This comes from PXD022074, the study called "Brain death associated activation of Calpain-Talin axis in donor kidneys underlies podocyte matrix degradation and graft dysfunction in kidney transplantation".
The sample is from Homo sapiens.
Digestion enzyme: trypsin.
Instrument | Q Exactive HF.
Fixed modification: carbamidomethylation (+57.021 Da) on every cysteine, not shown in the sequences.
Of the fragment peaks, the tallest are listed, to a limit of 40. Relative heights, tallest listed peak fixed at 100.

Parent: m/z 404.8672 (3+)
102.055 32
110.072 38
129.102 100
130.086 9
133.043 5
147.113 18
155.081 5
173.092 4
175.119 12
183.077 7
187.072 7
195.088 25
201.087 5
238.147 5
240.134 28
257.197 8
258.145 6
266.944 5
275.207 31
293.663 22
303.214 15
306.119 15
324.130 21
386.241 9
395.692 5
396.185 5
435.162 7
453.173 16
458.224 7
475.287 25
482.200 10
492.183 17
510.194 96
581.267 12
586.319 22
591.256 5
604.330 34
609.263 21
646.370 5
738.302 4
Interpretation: HGEEGVEAEKK
Assignment confidence: firm
Modifications: none
Chemical formula: C50H81N15O20
Precursor error: +1.3 ppm
Intensity explained: 92%
Cleavages seen: 8 of 10
From protein: Damage-control phosphatase ARMT1 (ARMT1, Q9H993)
Order taken from the database: H1-G2, A8-E9
Fragment ions: [(102.055, "imm. E"), (110.072, "imm. H"), (129.102, "y1-H2O+"), (130.086, "y1-NH3+"), (147.113, "y1+"), (173.092, "internal EA-CO"), (183.077, "internal EA-H2O"), (187.072, "internal GE"), (195.088, "b2+"), (201.087, "internal EA"), (238.147, "y4++"), (240.134, "internal EK-H2O"), (257.197, "y2-H2O+"), (258.145, "internal EK"), (275.207, "y2+"), (293.663, "y5-H2O++"), (306.119, "b3-H2O+"), (324.130, "b3+"), (386.241, "y3-H2O+"), (435.162, "b4-H2O+"), (453.173, "b4+"), (458.224, "internal EAEK"), (475.287, "y4+"), (482.200, "a5+"), (492.183, "b5-H2O+"), (510.194, "b5+"), (581.267, "a6+"), (586.319, "y5-H2O+"), (591.256, "b6-H2O+"), (604.330, "y5+"), (609.263, "b6+"), (738.302, "b7+")]